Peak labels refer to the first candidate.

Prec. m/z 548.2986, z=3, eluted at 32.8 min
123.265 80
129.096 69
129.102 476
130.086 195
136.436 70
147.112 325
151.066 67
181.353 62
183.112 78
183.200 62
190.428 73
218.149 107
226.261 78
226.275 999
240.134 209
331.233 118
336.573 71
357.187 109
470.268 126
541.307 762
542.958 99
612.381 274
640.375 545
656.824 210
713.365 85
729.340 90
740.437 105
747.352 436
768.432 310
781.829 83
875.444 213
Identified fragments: 129.10 (y1-H2O) | 130.09 (y1-NH3) | 147.11 (y1) | 218.15 (y2) | 331.23 (y3) | 357.19 (b3) | 470.27 (b4) | 541.31 (b5) | 612.38 (a6) | 640.38 (b6) | 656.82 (b12++) | 713.37 (b13++) | 729.34 (y7-H2O) | 740.44 (a7) | 747.35 (y7) | 768.43 (b7) | 875.44 (y8)
Match: RAELAVQKGEDDLAK [99%]
Formula: C69H119N21O25 | Mass error: +3.3 ppm | Bond coverage: 9 of 14 | Species: Chlamydomonas reinhardtii | Measured neutral mass: 1641.874 Da

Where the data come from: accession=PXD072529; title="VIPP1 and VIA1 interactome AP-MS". Species in the dataset: Synechocystis sp. PCC 6803 and Chlamydomonas reinhardtii. The study identifies interaction partners of the chloroplast protein VIA1 and the thylakoid remodelling factor VIPP1, using FLAG and anti-VIPP1 co-immunoprecipitation with mass spectrometry in Chlamydomonas reinhardtii under standard and high light, in wild type and via1 backgrounds, with bead-only or untagged controls. A FLAG IP of a tagged VIA1 ortholog in Synechocystis sp. PCC 6803 tests conservation. The sample: extract: co-immunoprecipitation eluate, in-gel trypsin digest. The digesting enzyme was trypsin. Fragmentation = HCD.